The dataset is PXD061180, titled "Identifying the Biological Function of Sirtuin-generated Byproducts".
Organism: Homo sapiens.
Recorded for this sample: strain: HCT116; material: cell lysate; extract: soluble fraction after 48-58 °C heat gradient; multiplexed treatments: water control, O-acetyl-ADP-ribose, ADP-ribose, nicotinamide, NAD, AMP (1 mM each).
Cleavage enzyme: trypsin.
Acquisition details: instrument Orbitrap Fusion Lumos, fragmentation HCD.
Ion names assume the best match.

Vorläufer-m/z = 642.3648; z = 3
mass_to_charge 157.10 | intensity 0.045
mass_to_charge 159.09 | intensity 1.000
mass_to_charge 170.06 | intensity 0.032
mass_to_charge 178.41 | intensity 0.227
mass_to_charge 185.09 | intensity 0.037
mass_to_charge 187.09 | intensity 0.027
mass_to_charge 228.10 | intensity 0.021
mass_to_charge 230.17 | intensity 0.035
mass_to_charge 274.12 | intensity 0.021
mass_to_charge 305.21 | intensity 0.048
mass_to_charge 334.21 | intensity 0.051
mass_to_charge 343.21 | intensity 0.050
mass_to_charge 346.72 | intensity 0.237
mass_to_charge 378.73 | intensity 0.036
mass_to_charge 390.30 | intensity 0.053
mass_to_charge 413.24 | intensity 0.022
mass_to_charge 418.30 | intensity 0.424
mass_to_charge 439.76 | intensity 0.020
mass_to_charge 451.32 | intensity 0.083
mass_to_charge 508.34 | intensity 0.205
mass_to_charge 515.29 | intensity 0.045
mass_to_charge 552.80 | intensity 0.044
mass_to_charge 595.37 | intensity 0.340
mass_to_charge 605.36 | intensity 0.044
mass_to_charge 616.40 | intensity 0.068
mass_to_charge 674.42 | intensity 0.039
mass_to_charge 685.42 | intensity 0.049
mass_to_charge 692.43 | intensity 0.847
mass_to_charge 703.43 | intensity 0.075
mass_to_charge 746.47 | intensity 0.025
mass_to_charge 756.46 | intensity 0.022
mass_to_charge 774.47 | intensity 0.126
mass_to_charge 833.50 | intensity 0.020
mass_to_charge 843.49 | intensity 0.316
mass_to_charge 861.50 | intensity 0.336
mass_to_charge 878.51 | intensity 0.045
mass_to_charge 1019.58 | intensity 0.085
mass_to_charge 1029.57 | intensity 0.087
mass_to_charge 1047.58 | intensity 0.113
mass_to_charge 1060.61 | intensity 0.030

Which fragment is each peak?
159.09	imm. W
692.43	y(4)
418.30	b(1)
595.37	y(3)
861.50	b(6)
843.49	b(6)-H2O
346.72	y(4)++
508.34	y(2)
774.47	b(5)
1047.58	b(7)
1029.57	b(7)-H2O
1019.58	a(7)
451.32	y(1)
703.43	b(4)
616.40	b(3)
390.30	a(1)
685.42	b(4)-H2O
305.21	tag ion
878.51	y(5)
157.10	PS-CO internal
674.42	y(4)-H2O
185.09	PS internal
746.47	a(5)
756.46	b(5)-H2O
274.12	SW internal
439.76	y(5)++
833.50	a(6)

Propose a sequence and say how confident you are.
(tmtpro)-LPTSASWWPSGK(tmtpro)
Conf.: 99%

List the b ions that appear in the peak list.
b1, b3, b4, b5, b6 and b7.